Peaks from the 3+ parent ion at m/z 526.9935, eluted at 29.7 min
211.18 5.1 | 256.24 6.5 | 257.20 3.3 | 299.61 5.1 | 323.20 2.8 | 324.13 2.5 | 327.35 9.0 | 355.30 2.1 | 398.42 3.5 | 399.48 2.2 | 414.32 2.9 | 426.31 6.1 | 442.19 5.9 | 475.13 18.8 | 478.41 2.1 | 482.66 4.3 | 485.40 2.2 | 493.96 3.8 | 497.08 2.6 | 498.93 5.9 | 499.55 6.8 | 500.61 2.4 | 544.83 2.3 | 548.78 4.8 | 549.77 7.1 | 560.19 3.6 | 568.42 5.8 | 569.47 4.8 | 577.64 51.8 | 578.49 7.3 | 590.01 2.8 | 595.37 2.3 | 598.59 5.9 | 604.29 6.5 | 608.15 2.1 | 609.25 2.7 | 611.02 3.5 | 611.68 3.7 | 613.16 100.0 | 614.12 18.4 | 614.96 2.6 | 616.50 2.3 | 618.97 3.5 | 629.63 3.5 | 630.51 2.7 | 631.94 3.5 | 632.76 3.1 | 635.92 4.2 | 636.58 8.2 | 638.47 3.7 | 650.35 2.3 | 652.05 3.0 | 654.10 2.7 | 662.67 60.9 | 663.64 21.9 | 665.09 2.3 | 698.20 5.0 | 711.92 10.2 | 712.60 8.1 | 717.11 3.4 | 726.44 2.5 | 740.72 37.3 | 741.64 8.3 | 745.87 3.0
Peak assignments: y5 (598.59), y11++ (577.64), y12++ (613.16), y13++ (662.67), y14++ (711.92), y14+++ (475.13), y15++ (740.72), b3 (256.24), b5 (426.31), a4 (327.35)
Call: VGVVAGGGRIDKPILK
Confidence: 99%
Calculated mass: 1577.9617 Da; Precursor error: -1.9 ppm; Protein: Large ribosomal subunit protein uL2 (RPL8, P62917); Location: 166-181; Residues whose order the peaks leave open: G6-D11, K12-K16

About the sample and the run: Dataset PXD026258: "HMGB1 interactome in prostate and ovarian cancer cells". The biological material was derived from Homo sapiens. Experimental condition: material: cancer cells. Proteins were cut into peptides with trypsin. Mass spectrometer: LTQ Orbitrap Velos. Fragmentation method: CID. The fragment scans are low resolution (about ±0.5 m/z).